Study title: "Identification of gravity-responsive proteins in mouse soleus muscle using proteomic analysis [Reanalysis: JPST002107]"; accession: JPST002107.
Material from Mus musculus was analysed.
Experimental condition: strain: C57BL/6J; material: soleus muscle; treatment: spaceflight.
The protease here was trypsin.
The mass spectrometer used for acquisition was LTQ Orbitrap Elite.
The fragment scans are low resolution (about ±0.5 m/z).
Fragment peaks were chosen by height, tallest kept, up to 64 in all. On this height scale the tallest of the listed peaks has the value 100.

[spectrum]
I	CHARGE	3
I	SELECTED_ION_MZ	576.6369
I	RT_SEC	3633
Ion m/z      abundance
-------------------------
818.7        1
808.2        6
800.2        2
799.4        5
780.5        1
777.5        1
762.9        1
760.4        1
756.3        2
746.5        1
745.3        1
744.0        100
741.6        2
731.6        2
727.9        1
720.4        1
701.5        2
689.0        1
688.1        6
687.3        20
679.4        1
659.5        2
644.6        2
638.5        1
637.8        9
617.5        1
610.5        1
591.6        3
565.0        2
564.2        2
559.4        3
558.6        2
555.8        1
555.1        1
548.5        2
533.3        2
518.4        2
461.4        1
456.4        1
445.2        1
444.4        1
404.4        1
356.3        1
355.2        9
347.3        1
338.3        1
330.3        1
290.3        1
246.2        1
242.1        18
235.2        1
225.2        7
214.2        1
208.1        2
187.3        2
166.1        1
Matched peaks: none
Sequences that fit: no peptide assigned
Observed mass: 1726.889 Da